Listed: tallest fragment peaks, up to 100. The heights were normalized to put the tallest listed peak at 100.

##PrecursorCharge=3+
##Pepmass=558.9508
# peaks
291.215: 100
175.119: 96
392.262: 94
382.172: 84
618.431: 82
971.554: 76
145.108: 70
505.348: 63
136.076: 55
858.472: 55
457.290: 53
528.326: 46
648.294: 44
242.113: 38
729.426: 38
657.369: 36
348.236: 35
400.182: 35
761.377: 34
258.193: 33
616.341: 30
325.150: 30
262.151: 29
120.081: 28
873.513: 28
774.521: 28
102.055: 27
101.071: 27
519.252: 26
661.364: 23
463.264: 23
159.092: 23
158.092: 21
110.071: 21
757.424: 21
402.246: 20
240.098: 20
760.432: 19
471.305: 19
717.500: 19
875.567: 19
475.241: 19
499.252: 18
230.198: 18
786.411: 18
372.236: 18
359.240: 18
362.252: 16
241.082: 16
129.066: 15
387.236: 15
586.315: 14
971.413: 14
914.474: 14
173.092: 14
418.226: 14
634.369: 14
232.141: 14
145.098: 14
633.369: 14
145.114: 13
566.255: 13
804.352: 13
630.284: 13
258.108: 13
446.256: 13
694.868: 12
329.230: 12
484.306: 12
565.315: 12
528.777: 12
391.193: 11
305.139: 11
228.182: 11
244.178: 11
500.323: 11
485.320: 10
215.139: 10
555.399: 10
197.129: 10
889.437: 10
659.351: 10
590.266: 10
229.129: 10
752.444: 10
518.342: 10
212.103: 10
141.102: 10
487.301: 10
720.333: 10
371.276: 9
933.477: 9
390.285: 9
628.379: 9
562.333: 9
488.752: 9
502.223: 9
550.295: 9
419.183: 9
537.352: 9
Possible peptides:
1) [iTRAQ4plex]-LAQAEEQLEQESR - 99%
Elemental formula: C66[13C]3H115N20[15N]O27; Mass error: -2.2 ppm; Taxon: Mus musculus; Measured neutral mass: 1673.831 Da; Order not fixed by the main ion series: none
Assigned peaks:
101.071  imm. Q
102.055  imm. E
145.108  intact tag
158.092  y_1-NH3+
175.119  y_1+
230.198  a_1+
258.193  b_1+
262.151  y_2+
329.230  b_2+
391.193  y_3+
400.182  AQAE internal
457.290  b_3+
499.252  QLEQ internal
502.223  y_4-NH3+
519.252  y_4+
528.326  b_4+
630.284  y_5-H2O+
648.294  y_5+
657.369  b_5+
761.377  y_6+
786.411  b_6+
889.437  y_7+
914.474  b_7+

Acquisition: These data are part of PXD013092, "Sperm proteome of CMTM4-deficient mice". The sample was taken from Mus musculus. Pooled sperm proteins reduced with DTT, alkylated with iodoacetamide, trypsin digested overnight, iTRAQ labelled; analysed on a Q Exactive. The proteins had been digested by trypsin. Acquisition instrument: Q Exactive.